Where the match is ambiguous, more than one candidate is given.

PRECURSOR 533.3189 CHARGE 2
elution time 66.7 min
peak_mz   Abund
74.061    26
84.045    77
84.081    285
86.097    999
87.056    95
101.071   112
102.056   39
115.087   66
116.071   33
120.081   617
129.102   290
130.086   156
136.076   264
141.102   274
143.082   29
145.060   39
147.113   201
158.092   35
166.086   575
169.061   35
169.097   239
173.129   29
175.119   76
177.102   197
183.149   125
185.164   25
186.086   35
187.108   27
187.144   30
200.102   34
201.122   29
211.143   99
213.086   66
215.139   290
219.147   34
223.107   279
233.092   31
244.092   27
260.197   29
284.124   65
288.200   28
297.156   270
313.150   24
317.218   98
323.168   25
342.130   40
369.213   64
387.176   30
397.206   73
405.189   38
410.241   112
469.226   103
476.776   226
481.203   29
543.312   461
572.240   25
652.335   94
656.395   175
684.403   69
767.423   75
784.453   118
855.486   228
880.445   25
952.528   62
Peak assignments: 84.045 Imm-E-H2O | 84.081 Imm-K-NH3 | 86.097 Imm-L/I | 101.071 Imm-Q | 102.056 Imm-E | 129.102 y1-H2O | 130.086 y1-NH3 | 147.113 y1 | 183.149 a2 | 211.143 b2 | 260.197 y2 | 284.124 internal PEG | 297.156 internal PAQ | 317.218 y3 | 397.206 internal LPEG | 410.241 b4 | 476.776 y9++ | 543.312 y5 | 656.395 y6 | 767.423 y7-NH3 | 784.453 y7 | 855.486 y8
Ranked matches:
* IPAQLPEGIK [0.99]
Theoretical neutral mass: 1064.6230 Da | Precursor mass error: +0.2 ppm | Bonds covered: 8 of 9 | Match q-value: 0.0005 | Precursor neutral mass: 1064.623 Da

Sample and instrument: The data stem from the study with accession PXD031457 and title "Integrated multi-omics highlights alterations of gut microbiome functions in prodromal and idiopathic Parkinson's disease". Sample conditions: organism: human gut metagenome; material: feces; clinical group: idiopathic REM sleep behaviour disorder. enzyme=trypsin. The spectra were recorded on Q Exactive HF.